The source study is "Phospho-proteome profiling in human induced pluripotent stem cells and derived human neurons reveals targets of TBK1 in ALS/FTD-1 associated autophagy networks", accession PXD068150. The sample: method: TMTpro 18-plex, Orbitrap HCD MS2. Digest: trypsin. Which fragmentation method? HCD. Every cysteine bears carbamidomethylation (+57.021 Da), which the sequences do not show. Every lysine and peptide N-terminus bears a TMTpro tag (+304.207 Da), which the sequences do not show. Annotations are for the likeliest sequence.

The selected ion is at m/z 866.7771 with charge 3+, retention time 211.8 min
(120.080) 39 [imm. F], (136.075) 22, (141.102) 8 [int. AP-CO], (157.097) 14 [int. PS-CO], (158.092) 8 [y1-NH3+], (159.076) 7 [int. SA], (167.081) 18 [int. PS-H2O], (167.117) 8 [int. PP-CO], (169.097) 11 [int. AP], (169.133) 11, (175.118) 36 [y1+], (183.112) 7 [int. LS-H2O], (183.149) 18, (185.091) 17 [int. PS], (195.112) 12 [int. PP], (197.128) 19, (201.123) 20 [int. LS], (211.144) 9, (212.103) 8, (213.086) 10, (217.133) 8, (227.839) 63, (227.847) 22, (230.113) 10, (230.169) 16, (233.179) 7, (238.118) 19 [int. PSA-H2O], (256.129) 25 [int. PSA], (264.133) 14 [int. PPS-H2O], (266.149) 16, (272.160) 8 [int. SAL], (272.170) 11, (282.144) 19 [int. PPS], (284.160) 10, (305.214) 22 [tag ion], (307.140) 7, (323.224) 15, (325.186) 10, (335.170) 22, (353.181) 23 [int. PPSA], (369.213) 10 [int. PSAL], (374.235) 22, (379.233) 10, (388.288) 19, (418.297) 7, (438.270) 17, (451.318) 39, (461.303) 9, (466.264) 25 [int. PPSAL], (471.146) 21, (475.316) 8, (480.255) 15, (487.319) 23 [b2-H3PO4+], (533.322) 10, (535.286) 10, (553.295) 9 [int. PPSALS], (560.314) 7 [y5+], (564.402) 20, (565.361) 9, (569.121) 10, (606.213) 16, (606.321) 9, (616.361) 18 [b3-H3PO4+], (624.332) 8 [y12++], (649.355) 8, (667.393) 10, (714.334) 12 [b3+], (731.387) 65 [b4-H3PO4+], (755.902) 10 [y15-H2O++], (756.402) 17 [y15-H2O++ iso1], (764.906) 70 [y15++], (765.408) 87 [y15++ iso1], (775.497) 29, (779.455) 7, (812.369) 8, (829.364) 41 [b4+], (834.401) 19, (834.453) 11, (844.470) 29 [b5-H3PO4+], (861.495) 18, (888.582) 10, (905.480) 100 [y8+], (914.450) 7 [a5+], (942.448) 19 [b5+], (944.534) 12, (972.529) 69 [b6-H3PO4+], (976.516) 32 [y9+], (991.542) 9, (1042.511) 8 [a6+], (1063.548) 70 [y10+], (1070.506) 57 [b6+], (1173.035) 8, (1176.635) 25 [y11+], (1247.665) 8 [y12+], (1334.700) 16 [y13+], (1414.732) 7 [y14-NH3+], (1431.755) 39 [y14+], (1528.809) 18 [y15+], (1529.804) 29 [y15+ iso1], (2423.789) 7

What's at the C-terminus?
R, arginine.

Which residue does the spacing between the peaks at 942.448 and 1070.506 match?
The match is glutamine (Q): gap 128.058, residue mass 128.059.

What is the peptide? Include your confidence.
S[+79.9663]IEDLQPPSALSAPFTNSLAR
How sure: secure

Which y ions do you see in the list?
y1, y5, y8, y9, y10, y11, y12, y13, y14 and y15.

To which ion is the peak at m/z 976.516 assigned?
m/z 976.516 is y9+: the last 9 residues (APFTNSLAR), charge 1+.

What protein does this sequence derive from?
Formin-like protein 3 (FMNL3, Q8IVF7), residues 174 to 194.

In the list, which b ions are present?
b3, b4, b5 and b6.